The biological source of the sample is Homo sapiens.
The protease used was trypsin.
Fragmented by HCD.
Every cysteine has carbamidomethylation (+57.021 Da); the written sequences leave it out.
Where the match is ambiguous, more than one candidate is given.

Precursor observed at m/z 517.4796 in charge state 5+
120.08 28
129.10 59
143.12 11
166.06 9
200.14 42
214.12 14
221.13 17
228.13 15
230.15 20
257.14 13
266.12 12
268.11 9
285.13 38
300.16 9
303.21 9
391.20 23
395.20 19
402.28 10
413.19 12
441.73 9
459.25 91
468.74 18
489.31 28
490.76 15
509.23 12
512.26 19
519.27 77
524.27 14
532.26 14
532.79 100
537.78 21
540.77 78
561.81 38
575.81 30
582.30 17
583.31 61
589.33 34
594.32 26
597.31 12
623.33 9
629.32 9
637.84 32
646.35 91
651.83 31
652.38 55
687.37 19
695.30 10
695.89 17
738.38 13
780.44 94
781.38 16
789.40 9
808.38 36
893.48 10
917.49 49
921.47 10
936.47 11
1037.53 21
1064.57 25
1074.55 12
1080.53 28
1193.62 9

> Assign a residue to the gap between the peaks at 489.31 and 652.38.
gap=163.07; residue=tyrosine (Y); residue mass=163.06

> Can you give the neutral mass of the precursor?
Take the m/z, subtract 1.00728, multiply what remains by 5, and you get 2582.362 Da.

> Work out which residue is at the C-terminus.
K, that is, lysine.

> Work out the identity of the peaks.
immonium F = 120.08, y1-H2O = 129.10, internal NI-CO = 200.14, internal VN = 214.12, internal NI = 228.13, internal FH-CO = 257.14, internal HQ = 266.12, internal FH = 285.13, internal LEG = 300.16, y2 = 303.21, b6 2+ = 391.20, y3 = 402.28, internal FHQ = 413.19, y7 2+ = 459.25, y4 = 489.31, internal LEEH = 509.23, b8 2+ = 512.26, y8-NH3 2+ = 524.27, b9-NH3 2+ = 532.26, y8 2+ = 532.79, b9 2+ = 540.77, y9 2+ = 589.33, b10 2+ = 597.31, b11-H2O 2+ = 637.84, y10 2+ = 646.35, y5 = 652.38, y11-NH3 2+ = 687.37, y11 2+ = 695.89, y6 = 780.44, b6 = 781.38, b15-H2O 2+ = 893.48, y7 = 917.49, y8 = 1064.57, b9 = 1080.53, b10 = 1193.62

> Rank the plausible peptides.
[Carbamyl]-TKLEEHLEGIVNIFHQYSVRK (99%)

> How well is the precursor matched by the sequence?
Calculated m/z: 517.4794; error: +0.4 ppm.

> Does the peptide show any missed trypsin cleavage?
Count: 2. Location: after K2 and R20.

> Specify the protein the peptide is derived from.
Protein S100-A12 (S100A12, P80511), residues 2 to 22.

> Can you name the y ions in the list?
y2, y3, y4, y5, y6, y7, y8, y9, y10 and y11.